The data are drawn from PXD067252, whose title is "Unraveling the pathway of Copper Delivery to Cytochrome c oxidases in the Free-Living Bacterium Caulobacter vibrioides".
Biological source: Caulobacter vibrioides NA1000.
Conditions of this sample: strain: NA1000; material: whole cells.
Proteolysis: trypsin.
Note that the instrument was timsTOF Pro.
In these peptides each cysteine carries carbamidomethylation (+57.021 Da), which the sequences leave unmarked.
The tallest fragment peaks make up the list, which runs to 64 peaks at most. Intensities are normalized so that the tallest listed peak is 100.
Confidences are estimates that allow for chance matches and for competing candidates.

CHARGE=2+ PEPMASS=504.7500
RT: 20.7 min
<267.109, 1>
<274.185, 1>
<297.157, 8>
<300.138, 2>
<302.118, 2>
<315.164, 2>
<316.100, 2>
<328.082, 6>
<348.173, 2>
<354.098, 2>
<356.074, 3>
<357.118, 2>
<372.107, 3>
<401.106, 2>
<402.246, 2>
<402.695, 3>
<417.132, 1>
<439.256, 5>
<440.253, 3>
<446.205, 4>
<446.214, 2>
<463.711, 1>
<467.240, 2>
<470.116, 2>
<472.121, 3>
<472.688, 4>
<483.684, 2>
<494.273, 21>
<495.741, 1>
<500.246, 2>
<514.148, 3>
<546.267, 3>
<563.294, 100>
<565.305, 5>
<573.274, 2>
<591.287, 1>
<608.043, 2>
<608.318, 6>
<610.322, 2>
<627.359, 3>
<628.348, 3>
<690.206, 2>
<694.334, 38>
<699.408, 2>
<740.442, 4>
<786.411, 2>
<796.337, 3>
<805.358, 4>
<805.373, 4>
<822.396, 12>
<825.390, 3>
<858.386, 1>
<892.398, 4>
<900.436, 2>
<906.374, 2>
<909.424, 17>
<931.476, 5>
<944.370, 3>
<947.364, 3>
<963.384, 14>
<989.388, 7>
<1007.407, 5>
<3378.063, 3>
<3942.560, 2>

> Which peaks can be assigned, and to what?
  297.157 b_3-H2O
  300.138 internal-MPA
  315.164 b_3
  446.205 b_4
  446.214 y_8-H2O++
  495.741 precursor-H2O++
  546.267 y_5-NH3
  563.294 y_5
  694.334 y_6
  805.373 y_7-NH3
  822.396 y_7
  892.398 y_8-NH3
  909.424 y_8

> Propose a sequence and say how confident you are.
VSQMPAYGR (0.99)

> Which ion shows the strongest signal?
That's y_5 at m/z 563.294, in other words the last 5 residues (PAYGR), charge 1+.

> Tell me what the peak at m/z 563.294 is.
The m/z 563.294 peak is y_5, meaning the last 5 residues (PAYGR), charge 1+.

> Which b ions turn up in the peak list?
b3 and b4.

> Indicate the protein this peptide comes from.
Cbb3-type cytochrome c oxidase subunit (ccoP, A0A0H3C806), residues 169 to 177.